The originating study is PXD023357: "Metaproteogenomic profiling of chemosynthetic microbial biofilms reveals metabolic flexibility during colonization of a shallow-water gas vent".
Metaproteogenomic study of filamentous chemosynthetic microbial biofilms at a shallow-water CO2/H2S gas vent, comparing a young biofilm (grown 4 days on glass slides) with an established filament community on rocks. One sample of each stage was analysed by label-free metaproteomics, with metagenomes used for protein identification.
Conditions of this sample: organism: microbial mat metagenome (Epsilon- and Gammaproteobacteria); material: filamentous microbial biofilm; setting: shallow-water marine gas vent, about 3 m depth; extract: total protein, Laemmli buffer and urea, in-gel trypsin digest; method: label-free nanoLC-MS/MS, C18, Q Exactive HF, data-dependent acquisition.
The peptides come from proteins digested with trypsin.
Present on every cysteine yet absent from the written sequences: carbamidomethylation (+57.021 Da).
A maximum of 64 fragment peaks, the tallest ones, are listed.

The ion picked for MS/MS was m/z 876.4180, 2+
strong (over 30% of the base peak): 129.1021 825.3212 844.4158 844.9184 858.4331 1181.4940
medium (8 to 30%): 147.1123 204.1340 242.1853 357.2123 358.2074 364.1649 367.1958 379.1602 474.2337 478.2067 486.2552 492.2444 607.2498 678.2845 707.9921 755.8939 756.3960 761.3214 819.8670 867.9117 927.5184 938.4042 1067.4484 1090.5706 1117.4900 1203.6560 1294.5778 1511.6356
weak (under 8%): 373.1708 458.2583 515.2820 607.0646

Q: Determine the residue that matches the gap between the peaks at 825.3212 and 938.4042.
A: The gap is 113.0830, which matches leucine or isoleucine (L/I), residue mass 113.0841.

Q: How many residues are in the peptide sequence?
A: It contains 15 residues.

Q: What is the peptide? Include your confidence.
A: LKDTLNEIM[Oxidation]AENCGK [99%]

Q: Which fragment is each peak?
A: 129.1021 y1-H2O | 147.1123 y1 | 204.1340 y2 | 242.1853 b2 | 357.2123 b3 | 364.1649 y3 | 458.2583 b4 | 478.2067 y4 | 607.2498 y5 | 678.2845 y6 | 761.3214 y7-CH4SO | 819.8670 y14 2+ | 825.3212 y7 | 844.4158 p-CH4SO 2+ | 844.9184 p-CH4SO 2+ M+1 | 867.9117 p-NH3 2+ | 927.5184 b8 | 938.4042 y8 | 1067.4484 y9 | 1117.4900 y10-CH4SO | 1181.4940 y10 | 1294.5778 y11

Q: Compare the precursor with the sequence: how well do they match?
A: The deviation from the calculated m/z of 876.4188 is -0.9 ppm.

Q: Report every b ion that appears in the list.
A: b2, b3, b4 and b8.

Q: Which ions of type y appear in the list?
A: y1, y2, y3, y4, y5, y6, y7, y8, y9, y10, y11 and y14.